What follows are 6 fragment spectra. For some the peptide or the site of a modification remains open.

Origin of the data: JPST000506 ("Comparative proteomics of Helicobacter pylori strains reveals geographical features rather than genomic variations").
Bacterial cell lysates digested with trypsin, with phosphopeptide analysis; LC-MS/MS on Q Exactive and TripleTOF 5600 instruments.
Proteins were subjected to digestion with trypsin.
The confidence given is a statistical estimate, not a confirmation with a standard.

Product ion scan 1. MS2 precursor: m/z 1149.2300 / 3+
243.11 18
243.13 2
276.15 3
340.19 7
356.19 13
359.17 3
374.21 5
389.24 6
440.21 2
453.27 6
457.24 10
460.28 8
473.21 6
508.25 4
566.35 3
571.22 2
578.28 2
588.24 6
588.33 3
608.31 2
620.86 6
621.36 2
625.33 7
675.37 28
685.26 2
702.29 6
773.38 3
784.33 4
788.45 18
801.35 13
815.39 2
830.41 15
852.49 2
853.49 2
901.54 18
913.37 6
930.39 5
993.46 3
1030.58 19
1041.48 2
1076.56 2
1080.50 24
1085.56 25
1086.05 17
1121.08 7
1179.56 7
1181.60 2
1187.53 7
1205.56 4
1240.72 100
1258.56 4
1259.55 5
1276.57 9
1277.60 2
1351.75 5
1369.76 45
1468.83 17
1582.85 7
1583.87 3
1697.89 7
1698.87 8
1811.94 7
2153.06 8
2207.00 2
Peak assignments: y2 +EK at 276.15 | y3 +I at 389.24 | y4 +A at 460.28 | y5 +Q at 588.33 | y6 +S at 675.37 | y7 +I at 788.45 | y8 +I at 901.54 | y9 +E at 1030.58 | y11 +PL at 1240.72 | y11^2 at 620.86 | y12 +E at 1369.76 | y13 +V at 1468.83 | y14 +N at 1582.85 | y15 +N(deam) at 1697.89 | y16 +N at 1811.94 | y19^2 +PNF at 1085.56 | y20^2 +A at 1121.08 | b2 +NQ at 243.11 | b3 +L at 356.19 | b4 +T at 457.24 | b8 at 815.39 | b12 at 1205.56 | b13 +A at 1276.57 | y12-18 at 1351.75 | y19-17 at 2153.06 | y19-18^2 at 1076.56 | b4-17 at 440.21 | b6-18 at 625.33 | b12-18 at 1187.53 | b13-18 at 1258.56 | b13-17 at 1259.55 | int(EPL) at 340.19 | int(PNF) at 359.17 | int(PLEI) at 453.27 | int(PNFN) at 473.21 | int(PLEII) at 566.35 | int(PNFNN(deam)) at 588.24 | int(PNFNN(deam)N) at 702.29
ID: NQLTSVGDEGGFAPNFNN(deam)NVEPLEIISQAIEK (about even, 45%) or NQLTSVGDEGGFAPNFNNN(deam)VEPLEIISQAIEK (about even, 45%) or NQLTSVGDEGGFAPNFN(deam)NNVEPLEIISQAIEK (less likely, 5%)

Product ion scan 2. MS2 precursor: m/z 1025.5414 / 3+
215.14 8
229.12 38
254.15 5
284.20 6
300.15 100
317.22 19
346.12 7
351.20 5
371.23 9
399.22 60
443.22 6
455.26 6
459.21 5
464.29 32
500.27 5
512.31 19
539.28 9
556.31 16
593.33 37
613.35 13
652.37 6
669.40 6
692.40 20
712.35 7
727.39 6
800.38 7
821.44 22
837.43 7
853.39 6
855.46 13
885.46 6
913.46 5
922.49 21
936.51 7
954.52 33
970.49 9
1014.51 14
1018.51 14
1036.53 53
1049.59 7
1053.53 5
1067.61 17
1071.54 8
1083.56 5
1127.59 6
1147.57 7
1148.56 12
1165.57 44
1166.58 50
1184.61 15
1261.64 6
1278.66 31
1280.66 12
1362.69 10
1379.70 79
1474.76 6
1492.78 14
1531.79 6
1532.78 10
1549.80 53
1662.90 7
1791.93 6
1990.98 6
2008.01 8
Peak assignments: y3 +LGK at 317.22 | y4 +F at 464.29 | y5 +E at 593.33 | y6 +V at 692.40 | y7 +E at 821.44 | y8 +T at 922.49 | y9 +N at 1036.53 | y10 +E at 1165.57 | y11 +L at 1278.66 | y12 +T at 1379.70 | y13 +L at 1492.78 | y14 +G at 1549.80 | y15 +L at 1662.90 | y16 +E at 1791.93 | y18 +SE at 2008.01 | b2 +DI at 229.12 | b3 +A at 300.15 | b4 +V at 399.22 | b5 +L at 512.31 | b6 +T at 613.35 | b8 +GG at 727.39 | b9 +Q at 855.46 | b10 +V at 954.52 | b11 +I at 1067.61 | y9-18 at 1018.51 | y10-18 at 1147.57 | y11-17 at 1261.64 | y12-17 at 1362.69 | y13-18 at 1474.76 | y14-18 at 1531.79 | y14-17 at 1532.78 | y18-17 at 1990.98 | b7-18 at 652.37 | b10-18 at 936.51 | a4 at 371.23 | int(LT) at 215.14 | int(IAV) at 284.20 | int(SEE) at 346.12 | int(ISEE) at 459.21 | y10 isotope at 1166.58
ID: DIAVLTGGQVISEELGLTLENTEVEFLGK (more likely than not, 75%) or another sequence or form (less likely, 25%)

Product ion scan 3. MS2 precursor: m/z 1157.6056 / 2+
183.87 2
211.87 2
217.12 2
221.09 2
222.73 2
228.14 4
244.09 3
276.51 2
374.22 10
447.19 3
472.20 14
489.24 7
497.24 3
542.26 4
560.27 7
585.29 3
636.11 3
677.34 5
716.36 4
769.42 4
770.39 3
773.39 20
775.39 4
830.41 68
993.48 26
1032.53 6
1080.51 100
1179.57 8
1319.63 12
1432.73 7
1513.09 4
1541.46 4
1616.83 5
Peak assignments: none made
ID: no reliable match

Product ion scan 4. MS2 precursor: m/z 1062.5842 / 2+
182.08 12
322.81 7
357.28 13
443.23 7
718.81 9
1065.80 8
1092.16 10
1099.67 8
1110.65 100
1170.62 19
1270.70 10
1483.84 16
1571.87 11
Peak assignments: y1 +Y at 182.08 | y10 at 1170.62 | b10 at 1110.65 | b13 +PIY at 1483.84
ID: GIIESLDLLRPIYSLTSAY (about even, 60%) or another sequence or form (about even, 40%)

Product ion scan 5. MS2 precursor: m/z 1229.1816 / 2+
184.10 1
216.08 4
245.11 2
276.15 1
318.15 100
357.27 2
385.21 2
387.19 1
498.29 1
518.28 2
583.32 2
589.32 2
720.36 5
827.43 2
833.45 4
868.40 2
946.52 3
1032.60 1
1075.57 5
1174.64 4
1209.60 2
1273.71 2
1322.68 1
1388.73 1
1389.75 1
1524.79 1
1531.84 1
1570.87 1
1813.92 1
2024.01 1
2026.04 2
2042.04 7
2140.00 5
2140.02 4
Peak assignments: y15 at 1531.84 | b3 +(cam)-DVL at 385.21 | b4 +L at 498.29
ID: (cam)-DVLLLDVTPLSLGIETLGGVM(ox)TK (less likely, 25%) or D(cam)VLLLDVTPLSLGIETLGGVM(ox)TK (less likely, 10%) or another sequence or form (more likely than not, 65%)

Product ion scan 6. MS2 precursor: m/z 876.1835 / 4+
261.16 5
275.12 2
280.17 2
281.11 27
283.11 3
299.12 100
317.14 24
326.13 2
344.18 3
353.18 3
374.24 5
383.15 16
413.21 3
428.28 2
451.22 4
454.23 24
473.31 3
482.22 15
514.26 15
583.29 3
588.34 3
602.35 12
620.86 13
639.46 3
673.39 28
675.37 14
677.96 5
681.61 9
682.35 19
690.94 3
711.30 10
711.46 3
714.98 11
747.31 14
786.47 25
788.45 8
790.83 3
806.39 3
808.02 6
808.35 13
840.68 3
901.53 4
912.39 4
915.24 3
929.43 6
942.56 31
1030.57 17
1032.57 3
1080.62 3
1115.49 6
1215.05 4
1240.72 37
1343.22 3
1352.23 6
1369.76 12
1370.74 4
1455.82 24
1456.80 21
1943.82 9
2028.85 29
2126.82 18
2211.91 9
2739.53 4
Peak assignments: y5 at 588.34 | y6 +S at 675.37 | y7 +I at 788.45 | y8 +I at 901.53 | y9 +E at 1030.57 | y11 +PL at 1240.72 | y11^2 at 620.86 | y12 +E at 1369.76 | b3 +(cam)-NQL at 413.21 | b4 +T at 514.26 | b11 at 1115.49 | b2-17 at 283.11 | b5-18 at 583.29 | b6-18 at 682.35
ID: (cam)-NQLTSVGDEGGFAPNFNNNVEPLEIISQAIEK (about even, 40%) or another sequence or form (about even, 60%)